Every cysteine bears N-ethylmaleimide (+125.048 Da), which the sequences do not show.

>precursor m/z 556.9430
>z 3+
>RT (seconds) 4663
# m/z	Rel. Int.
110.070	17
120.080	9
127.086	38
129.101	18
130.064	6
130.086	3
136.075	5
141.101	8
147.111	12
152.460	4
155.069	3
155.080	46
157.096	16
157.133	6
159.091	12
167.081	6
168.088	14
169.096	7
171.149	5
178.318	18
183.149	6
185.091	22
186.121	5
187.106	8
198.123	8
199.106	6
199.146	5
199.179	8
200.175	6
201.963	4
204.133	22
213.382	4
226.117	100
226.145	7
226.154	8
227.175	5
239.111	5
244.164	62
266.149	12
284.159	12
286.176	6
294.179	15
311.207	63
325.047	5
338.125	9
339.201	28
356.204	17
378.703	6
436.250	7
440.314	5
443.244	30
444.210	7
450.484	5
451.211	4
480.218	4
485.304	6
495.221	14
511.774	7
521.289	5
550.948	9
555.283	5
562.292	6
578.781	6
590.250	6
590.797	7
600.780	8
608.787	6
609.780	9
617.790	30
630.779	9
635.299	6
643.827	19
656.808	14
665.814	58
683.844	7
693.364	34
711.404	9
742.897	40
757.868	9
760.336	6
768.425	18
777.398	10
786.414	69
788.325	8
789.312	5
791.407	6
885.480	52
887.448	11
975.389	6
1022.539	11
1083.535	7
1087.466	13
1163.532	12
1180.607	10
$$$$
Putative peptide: GPALPADLLGPEAGIPK with an iron(III) ion in place of three protons (+52.911 Da) (unlocalised)
How sure: good
From protein: BY PROTMAP: gi|472586754|gb|EMS24273.1| signal recognition particle subunit SRP19 [Rhodosporidium toruloides NP11] gi|647398167|emb|CDR41797.1| RHTO0S06e06502g1_1 [Rhodosporidium toruloides] (FGENESH: predicted gene_3.440, A0A0K3CB61)
Protein positions: 33-49
Neutral mass: 1667.807 Da
Peak labels: b3 226.117, a4 311.207, y2 244.164, y13²⁺ 665.814, b2 155.080, a2 127.086, b4 339.201, y8 768.425, y1-H2O 129.101, y7²⁺ 356.204, y13-H2O²⁺ 656.808, y1 147.111, y7 711.404, y15²⁺ 757.868, precursor-H2O³⁺ 550.948, y2-H2O 226.154, a3 198.123, b8 788.325, b5 436.250, y5 485.304, y1-NH3 130.086

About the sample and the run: The study covers Yarrowia lipolytica and Rhodotorula toruloides. Digestion of the proteins employed trypsin. The fragmentation method was HCD.